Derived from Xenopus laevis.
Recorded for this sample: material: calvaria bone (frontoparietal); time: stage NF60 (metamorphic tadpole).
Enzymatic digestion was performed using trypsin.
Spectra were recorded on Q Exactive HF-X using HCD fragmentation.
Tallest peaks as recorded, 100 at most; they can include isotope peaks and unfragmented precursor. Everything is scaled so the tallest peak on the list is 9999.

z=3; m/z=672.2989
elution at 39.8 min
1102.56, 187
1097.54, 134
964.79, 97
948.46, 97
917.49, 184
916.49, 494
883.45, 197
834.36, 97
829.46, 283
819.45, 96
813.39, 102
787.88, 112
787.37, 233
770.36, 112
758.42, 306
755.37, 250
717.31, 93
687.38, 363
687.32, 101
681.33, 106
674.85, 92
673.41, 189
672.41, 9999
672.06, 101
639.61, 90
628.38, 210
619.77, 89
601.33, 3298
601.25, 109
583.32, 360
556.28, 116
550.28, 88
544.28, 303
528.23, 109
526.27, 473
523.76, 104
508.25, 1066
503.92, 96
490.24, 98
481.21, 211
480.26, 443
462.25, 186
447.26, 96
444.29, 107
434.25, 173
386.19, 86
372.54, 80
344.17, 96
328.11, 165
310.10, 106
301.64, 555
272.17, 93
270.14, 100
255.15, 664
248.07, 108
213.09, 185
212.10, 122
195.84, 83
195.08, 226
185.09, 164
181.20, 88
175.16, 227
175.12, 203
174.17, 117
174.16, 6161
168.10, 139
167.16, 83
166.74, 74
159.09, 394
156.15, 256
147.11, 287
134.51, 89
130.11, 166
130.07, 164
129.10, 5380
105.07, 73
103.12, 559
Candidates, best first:
- NPDDPDTVDVIM(ox)HM(ox)LDR: tentative, 40%
Annotated peaks: 175.12 y1, 195.08 b2-NH3, 212.10 b2, 310.10 b3-NH3, 344.17 y5²⁺, 523.76 y8²⁺, 681.33 y11²⁺, 687.32 y5, 755.37 y13-CH4SO²⁺, 770.36 y6-CH4SO, 787.37 y13²⁺, 787.88 y13²⁺ iso1, 834.36 y6, 883.45 y7-CH4SO, 1097.54 y9-CH4SO